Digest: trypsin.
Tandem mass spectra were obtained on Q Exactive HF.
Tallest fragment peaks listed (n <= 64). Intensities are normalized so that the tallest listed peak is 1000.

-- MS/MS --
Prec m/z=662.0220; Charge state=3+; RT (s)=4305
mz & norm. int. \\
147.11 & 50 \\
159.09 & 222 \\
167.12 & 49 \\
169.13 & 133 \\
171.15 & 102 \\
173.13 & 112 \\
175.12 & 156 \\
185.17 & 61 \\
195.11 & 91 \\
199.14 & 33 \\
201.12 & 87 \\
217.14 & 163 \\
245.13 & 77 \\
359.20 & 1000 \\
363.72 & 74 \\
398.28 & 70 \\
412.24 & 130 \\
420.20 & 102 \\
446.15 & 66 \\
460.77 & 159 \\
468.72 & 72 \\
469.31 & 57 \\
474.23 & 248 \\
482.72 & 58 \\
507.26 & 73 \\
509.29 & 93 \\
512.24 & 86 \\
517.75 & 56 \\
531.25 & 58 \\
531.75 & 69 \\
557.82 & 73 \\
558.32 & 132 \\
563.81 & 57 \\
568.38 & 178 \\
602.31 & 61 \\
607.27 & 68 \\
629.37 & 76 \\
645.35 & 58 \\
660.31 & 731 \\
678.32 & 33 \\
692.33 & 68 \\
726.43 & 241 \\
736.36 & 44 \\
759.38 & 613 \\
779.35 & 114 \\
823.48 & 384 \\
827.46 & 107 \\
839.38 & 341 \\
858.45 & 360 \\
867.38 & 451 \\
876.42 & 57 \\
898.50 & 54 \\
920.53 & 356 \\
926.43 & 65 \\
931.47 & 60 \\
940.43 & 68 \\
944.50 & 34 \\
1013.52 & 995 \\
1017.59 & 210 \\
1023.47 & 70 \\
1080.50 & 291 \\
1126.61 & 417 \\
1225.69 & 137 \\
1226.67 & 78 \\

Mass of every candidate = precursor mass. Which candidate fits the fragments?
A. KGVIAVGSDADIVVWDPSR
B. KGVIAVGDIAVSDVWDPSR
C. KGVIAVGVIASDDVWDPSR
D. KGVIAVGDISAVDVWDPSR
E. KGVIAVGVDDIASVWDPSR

A

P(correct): 99%
Identified fragments: y1 at 175.12 | y3 at 359.20 | y4 at 474.23 | y5 at 660.31 | y6 at 759.38 | y7 at 858.45 | b4 at 398.28 | b5 at 469.31 | b6 at 568.38 | b9 at 827.46 | b10 at 898.50 | b11 at 1013.52 | b11 2+ at 507.26 | b12 at 1126.61 | b12 2+ at 563.81 | VV-CO internal at 171.15 | VV internal at 199.14 | imm(W) at 159.09
Looks chimeric with: MFGRDPYPPPPPPPFLR (3+), giving b5 at 607.27 | y5 at 629.37 | y6 at 726.43 | y7 at 823.48 | b7 at 867.38 | y8 at 920.53 | y9 at 1017.59